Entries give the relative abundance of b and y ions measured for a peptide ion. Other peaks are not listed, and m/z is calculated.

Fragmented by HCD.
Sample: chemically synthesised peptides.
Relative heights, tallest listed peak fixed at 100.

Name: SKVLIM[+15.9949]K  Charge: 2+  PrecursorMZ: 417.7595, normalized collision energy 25
147.1128(7) (y1+),216.1343(46) (b2+),294.1482(18) (y2+),315.2027(16) (b3+),374.2435(13) (y6++),407.2323(19) (y3+)
428.2867(7) (b4+),520.3163(40) (y4+),541.3708(5) (b5+),619.3848(100) (y5+),688.4062(3) (b6+)

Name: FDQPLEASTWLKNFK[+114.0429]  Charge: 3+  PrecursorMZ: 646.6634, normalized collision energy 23
261.1557(6) (y1+),263.1026(15) (b2+),391.1612(24) (b3+),408.2242(2) (y2+),475.2664(4) (y6++),522.2671(3) (y3+)
525.7902(3) (y7++),569.3062(3) (y8++),601.2980(2) (b5+),604.8248(4) (y9++),650.3621(9) (y4+),669.3461(4) (y10++)
725.8881(4) (y11++),730.3406(3) (b6+),763.4461(8) (y5+),774.4145(100) (y12++),801.3777(2) (b7+),838.4437(19) (y13++)
888.4098(1) (b8+),895.9572(11) (y14++),949.5254(5) (y6+),989.4575(2) (b9+),1050.5731(2) (y7+),1137.6051(1) (y8+)
1175.5367(1) (b10+)

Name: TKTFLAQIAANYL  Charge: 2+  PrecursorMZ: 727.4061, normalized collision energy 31
132.1019(13) (y1+),230.1499(34) (b2+),295.1652(100) (y2+),331.1976(10) (b3+),395.7265(10) (b7++),409.2082(10) (y3+)
452.2686(11) (b8++),478.2660(12) (b4+),480.2453(6) (y4+),487.7871(9) (b9++),523.3057(5) (b10++),551.2824(5) (y5+)
580.3271(7) (b11++),591.3501(24) (b5+),661.8588(13) (b12++),662.3872(31) (b6+),664.3665(5) (y6+),790.4457(40) (b7+)
792.4250(3) (y7+),863.4622(2) (y8+),903.5298(36) (b8+),974.5670(24) (b9+),1045.6040(29) (b10+),1159.6470(44) (b11+)
1322.7103(3) (b12+)

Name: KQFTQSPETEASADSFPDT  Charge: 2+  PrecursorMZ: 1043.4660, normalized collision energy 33
235.0925(9) (y2+),257.1608(2) (b2+),332.1452(100) (y3+),404.2292(4) (b3+),479.2137(9) (y4+),505.2769(2) (b4+)
524.2589(1) (b9++),588.7802(2) (b10++),624.2988(2) (b11++),633.3355(6) (b5+),667.8148(1) (b12++),703.3333(3) (b13++)
720.3675(11) (b6+),946.4629(5) (b8+),1047.5105(3) (b9+),1176.5531(4) (b10+),1247.5902(3) (b11+)

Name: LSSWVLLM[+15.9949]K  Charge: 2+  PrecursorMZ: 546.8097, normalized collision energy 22
147.1128(14) (y1+),201.1234(68) (b2+),288.1554(6) (b3+),294.1482(23) (y2+),403.2357(6) (y6++),407.2323(36) (y3+)
446.7517(43) (y7++),474.2347(10) (b4+),490.2677(10) (y8++),520.3163(62) (y4+),573.3031(17) (b5+),619.3848(73) (y5+)
686.3872(11) (b6+),799.4713(4) (b7+),805.4641(38) (y6+),892.4961(100) (y7+),946.5067(4) (b8+),979.5281(43) (y8+)

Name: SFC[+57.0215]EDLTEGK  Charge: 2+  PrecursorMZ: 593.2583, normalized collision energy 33
147.1128(10) (y1+),204.1343(34) (y2+),235.1077(27) (b2+),333.1768(20) (y3+),395.1384(8) (b3+),434.2245(35) (y4+)
476.2080(24) (y8++),547.3086(23) (y5+),549.7422(5) (y9++),639.2079(1) (b5+),662.3356(43) (y6+),791.3781(49) (y7+)
951.4088(100) (y8+),1098.4772(1) (y9+)

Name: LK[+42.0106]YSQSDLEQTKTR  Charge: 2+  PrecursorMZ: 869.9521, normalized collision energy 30
175.1190(6) (y1+),276.1666(9) (y2+),284.1969(100) (b2+),404.2616(10) (y3+),447.2602(21) (b3+),505.3093(10) (y4+)
534.2922(5) (b4+),603.3097(3) (y10++),633.3679(14) (y5+),646.8257(10) (y11++),728.3574(35) (y12++),762.4105(18) (y6+)
813.4101(27) (y13++),864.4098(4) (b7+),875.4945(28) (y7+),990.5214(14) (y8+),1077.5535(46) (y9+),1205.6121(25) (y10+)
1292.6440(60) (y11+),1455.7074(85) (y12+),1564.7853(5) (b13+)

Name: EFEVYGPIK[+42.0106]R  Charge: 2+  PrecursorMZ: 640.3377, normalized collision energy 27
175.1190(3) (y1+),277.1183(13) (b2+),306.6950(1) (y5++),345.2245(4) (y2+),388.2267(6) (y6++),406.1609(31) (b3+)
437.7609(1) (y7++),502.2822(1) (y8++),505.2293(10) (b4+),555.3613(26) (y4+),612.3828(82) (y5+),668.2926(3) (b5+)
725.3141(1) (b6+),775.4461(100) (y6+),874.5145(25) (y7+),1003.5571(15) (y8+)

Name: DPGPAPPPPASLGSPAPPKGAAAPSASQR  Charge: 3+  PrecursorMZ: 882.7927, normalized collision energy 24
213.0870(4) (b2+),270.1085(3) (b3+),323.1694(6) (y6++),367.1612(3) (b4+),438.1983(68) (b5+),535.2511(9) (b6+)
619.3360(18) (y13++),632.3038(1) (b7+),645.3315(3) (y6+),703.3810(4) (y15++),875.4658(3) (y19++),915.4643(3) (y10+)
959.5107(3) (y21++),1008.0370(13) (y22++),1056.5635(28) (y23++),1105.0898(100) (y24++),1140.6119(6) (y12+),1189.1348(3) (y26++)
1217.6455(4) (y27++),1237.6648(3) (y13+),1409.7059(3) (b16+)

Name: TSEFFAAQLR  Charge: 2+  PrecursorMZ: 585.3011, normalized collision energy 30
175.1190(10) (y1+),189.0870(30) (b2+),288.2030(8) (y2+),318.1296(27) (b3+),353.2057(3) (y6++),416.2616(15) (y3+)
426.7400(2) (y7++),465.1980(9) (b4+),487.2987(43) (y4+),558.3358(81) (y5+),612.2664(1) (b5+),683.3035(1) (b6+)
705.4042(100) (y6+),852.4727(72) (y7+),981.5153(34) (y8+),1068.5472(6) (y9+)

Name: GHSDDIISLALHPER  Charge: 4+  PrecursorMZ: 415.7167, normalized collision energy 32
175.1190(24) (y1+),195.0876(34) (b2+),269.6403(36) (y4++),282.1197(7) (b3+),304.1616(3) (y2+),308.1750(2) (y8+++)
326.1823(13) (y5++),361.7008(30) (y6++),397.1466(9) (b4+),401.2143(100) (y3+),418.2429(23) (y7++),461.7589(51) (y8++)
512.1736(72) (b5+),518.3009(5) (y9++),538.2732(66) (y4+),625.2576(80) (b6+),651.3573(33) (y5+),722.3944(51) (y6+)
738.3417(4) (b7+),835.4785(3) (y7+),922.5105(5) (y8+)

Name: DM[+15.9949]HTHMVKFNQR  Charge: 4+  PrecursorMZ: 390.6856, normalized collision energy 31
175.1190(23) (y1+),263.0696(3) (b2+),282.6481(4) (y4++),303.1775(37) (y2+),308.1691(4) (y7+++),319.6212(3) (b5++)
346.6956(37) (y5++),353.8554(15) (y8+++),385.1414(3) (b6++),387.5380(16) (y9+++),396.2298(23) (y6++),400.1285(3) (b3+)
417.2205(46) (y3+),433.2243(35) (y10+++),434.6757(2) (b7++),461.7500(34) (y7++),530.2795(12) (y8++),564.2889(100) (y4+)
580.8033(14) (y9++),638.2351(4) (b5+),649.3328(2) (y10++),692.3839(58) (y5+),769.2756(2) (b6+),791.4523(18) (y6+)
922.4927(8) (y7+)

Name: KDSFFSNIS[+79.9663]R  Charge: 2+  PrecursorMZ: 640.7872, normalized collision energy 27
175.1190(12) (y1+),244.1292(35) (b2+),313.1526(8) (b5++),331.1612(13) (b3+),478.2296(15) (b4+),625.2980(13) (b5+)
656.2763(9) (y5+),712.3301(3) (b6+),803.3447(10) (y6+),826.3730(4) (b7+),939.4570(100) (b8+),1037.4452(12) (y8+)
1152.4722(13) (y9+)